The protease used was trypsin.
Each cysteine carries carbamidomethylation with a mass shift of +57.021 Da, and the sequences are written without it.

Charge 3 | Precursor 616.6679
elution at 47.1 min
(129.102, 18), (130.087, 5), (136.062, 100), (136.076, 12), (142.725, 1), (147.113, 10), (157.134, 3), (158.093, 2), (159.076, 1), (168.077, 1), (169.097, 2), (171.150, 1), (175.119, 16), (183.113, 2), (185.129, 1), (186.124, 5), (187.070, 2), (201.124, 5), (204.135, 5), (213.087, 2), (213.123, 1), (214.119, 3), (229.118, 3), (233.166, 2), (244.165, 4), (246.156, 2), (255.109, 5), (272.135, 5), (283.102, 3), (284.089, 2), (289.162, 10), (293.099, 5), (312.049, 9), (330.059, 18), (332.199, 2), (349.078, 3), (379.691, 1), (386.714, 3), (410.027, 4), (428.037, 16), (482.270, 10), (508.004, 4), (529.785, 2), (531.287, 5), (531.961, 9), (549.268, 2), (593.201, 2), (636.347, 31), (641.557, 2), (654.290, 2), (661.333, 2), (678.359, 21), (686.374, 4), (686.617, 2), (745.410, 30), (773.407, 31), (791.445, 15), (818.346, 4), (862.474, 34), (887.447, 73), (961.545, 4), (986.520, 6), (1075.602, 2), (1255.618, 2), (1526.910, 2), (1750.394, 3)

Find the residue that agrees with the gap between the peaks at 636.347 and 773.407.
The gap is 137.060, which matches histidine (H), residue mass 137.059.

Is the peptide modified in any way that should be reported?
No modification to report.

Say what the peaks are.
157.13: internal-AL-CO
158.09: y1-NH3
175.12: y1
185.13: internal-AL
186.12: internal-NV-CO
214.12: internal-NV
255.11: b2-NH3
272.14: b2
289.16: y2
332.20: internal-ALF
482.27: b4
529.79: y9-NH3²⁺
531.29: y4
636.35: b6
661.33: y5-NH3
678.36: y5
745.41: a7
773.41: b7
791.45: y6
862.47: y7
887.45: b8
961.55: y8
986.52: b9
1075.60: y9

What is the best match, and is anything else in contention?
DRPLPGHNVALFIENR - 99%